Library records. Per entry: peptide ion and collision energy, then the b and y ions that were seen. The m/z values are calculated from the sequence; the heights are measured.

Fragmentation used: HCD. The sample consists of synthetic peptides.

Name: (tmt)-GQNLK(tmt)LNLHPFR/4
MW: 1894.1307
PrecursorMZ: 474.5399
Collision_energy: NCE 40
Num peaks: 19
175.119 49 y1+
210.124 8 y3++
278.653 5 y4++
287.192 8 b1+
322.187 15 y2+
415.250 23 b2+
419.240 100 y3+
500.321 77 b5++
529.293 55 b3+
556.299 17 y4+
556.863 23 b6++
613.885 71 b7++
627.388 3 y8++
642.377 8 b4+
669.383 7 y5+
670.427 4 b8++
783.426 8 y6+
896.510 5 y7+
999.635 1 b5+

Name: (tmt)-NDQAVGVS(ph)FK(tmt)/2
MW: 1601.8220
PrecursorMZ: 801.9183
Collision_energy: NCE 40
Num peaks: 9
344.213 27 b1+
376.276 48 y1+
459.240 100 b2+
523.344 14 y2+
587.299 54 b3+
658.336 54 b4+
757.404 24 b5+
814.426 17 b6+
913.494 5 b7+

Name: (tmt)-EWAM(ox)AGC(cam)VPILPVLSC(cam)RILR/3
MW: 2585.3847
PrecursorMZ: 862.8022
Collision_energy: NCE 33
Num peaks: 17
175.119 100 y1+
359.213 100 b1+
545.292 50 b2+
557.332 67 y9++
613.874 33 y10++
616.329 67 b3+
718.942 100 y12++
763.365 33 b4+
848.492 17 y14++
877.002 50 y15++
891.423 33 b6+
912.521 50 y16++
1021.557 17 y18++
1051.454 33 b7+
1113.656 67 y9+
1150.522 50 b8+
1436.877 17 y12+